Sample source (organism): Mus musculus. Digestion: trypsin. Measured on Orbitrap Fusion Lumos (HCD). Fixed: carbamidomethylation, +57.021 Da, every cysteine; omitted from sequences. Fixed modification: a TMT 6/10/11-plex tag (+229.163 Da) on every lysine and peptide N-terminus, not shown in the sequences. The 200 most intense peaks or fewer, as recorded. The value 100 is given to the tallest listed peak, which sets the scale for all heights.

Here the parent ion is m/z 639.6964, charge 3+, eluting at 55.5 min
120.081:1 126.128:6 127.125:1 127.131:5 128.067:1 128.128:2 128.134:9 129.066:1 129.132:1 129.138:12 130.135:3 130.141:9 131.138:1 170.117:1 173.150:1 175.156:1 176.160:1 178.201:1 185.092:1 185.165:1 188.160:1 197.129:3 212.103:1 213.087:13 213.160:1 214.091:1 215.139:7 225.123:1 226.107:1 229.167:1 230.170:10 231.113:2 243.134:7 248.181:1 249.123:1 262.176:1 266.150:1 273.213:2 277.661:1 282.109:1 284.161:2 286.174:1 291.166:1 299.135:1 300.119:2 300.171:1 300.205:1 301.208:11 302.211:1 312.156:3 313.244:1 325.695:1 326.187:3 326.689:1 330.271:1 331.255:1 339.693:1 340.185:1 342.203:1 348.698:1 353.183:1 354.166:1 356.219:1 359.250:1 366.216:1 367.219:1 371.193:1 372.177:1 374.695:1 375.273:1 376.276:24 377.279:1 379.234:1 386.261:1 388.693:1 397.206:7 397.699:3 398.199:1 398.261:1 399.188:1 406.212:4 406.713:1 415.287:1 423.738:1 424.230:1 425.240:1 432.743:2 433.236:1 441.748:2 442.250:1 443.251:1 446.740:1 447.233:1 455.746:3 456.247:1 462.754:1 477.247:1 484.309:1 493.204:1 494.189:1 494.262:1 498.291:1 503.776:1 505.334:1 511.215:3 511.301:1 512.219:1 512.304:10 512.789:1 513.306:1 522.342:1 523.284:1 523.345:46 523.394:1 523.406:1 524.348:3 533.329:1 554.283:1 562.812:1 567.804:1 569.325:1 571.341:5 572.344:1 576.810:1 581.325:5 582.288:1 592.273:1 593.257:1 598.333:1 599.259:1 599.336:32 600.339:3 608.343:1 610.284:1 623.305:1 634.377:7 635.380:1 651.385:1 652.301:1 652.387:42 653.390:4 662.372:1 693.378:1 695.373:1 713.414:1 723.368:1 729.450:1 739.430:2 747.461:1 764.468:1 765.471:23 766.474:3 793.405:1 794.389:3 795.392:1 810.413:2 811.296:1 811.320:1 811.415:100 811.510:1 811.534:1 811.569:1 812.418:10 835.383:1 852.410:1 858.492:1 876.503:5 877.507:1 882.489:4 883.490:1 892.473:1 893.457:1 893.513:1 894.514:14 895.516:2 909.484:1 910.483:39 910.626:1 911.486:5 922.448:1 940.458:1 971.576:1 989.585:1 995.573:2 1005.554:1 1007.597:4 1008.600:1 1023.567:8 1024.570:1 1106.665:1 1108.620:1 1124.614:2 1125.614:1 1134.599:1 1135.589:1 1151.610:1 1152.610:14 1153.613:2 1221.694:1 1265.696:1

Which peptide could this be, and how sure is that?
- APNSPDVLEIEFK	0.99

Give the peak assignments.
120.081 -> imm(F), 126.128 -> tag reporter, 127.125 -> tag reporter, 127.131 -> tag reporter, 128.128 -> tag reporter, 128.134 -> tag reporter, 129.132 -> tag reporter, 129.138 -> tag reporter, 130.135 -> tag reporter, 130.141 -> tag reporter, 131.138 -> tag reporter, 185.092 -> int. SP, 185.165 -> int. VL-CO, 212.103 -> int. PN, 213.087 -> int. PD, 213.160 -> int. VL, 214.091 -> int. PD iso1, 215.139 -> int. LE-CO, 225.123 -> int. LE-H2O, 230.170 -> whole tag, 243.134 -> int. LE, 262.176 -> y2^2, 273.213 -> a1, 282.109 -> int. SPD-H2O, 299.135 -> int. PNS, 300.119 -> int. SPD, 301.208 -> b1, 302.211 -> b1 iso1, 312.156 -> int. PDV, 342.203 -> int. VLE, 354.166 -> int. EIE-H2O, 356.219 -> int. LEI, 359.250 -> y1-NH3, 372.177 -> int. EIE, 376.276 -> y1, 377.279 -> y1 iso1, 398.261 -> b2, 399.188 -> int. SPDV, 425.240 -> int. PDVL, 484.309 -> a3, 505.334 -> y2-H2O, 511.215 -> int. PNSPD, 512.219 -> int. PNSPD iso1, 512.304 -> b3, 513.306 -> b3 iso1, 523.345 -> y2, 524.348 -> y2 iso1, 554.283 -> int. PDVLE, 571.341 -> a4, 572.344 -> a4 iso1, 581.325 -> b4-H2O, 599.336 -> b4, 600.339 -> b4 iso1, 610.284 -> int. PNSPDV, 634.377 -> y3-H2O, 635.380 -> y3-H2O iso1, 652.387 -> y3, 653.390 -> y3 iso1, 747.461 -> y4-H2O, 765.471 -> y4, 766.474 -> y4 iso1, 793.405 -> b6-H2O, 794.389 -> b6-NH3, 795.392 -> b6-NH3 iso1, 811.415 -> b6, 876.503 -> y5-H2O, 877.507 -> y5-H2O iso1, 882.489 -> a7, 883.490 -> a7 iso1, 892.473 -> b7-H2O, 893.457 -> b7-NH3, 894.514 -> y5, 895.516 -> y5 iso1, 910.483 -> b7, 911.486 -> b7 iso1, 989.585 -> y6-H2O, 995.573 -> a8, 1005.554 -> b8-H2O, 1007.597 -> y6, 1008.600 -> y6 iso1, 1023.567 -> b8, 1024.570 -> b8 iso1, 1106.665 -> y7, 1124.614 -> a9, 1125.614 -> a9 iso1, 1134.599 -> b9-H2O, 1135.589 -> b9-NH3, 1152.610 -> b9, 1153.613 -> b9 iso1, 1221.694 -> y8, 1265.696 -> b10

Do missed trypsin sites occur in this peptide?
No.

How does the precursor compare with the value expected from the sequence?
m/z (calc) = 639.6960; error = +0.7 ppm.

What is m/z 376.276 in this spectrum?
The peak at m/z 376.276 belongs to y1, i.e. the last residue (K), charge 1+.

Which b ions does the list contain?
b1, b2, b3, b4, b6, b7, b8, b9 and b10.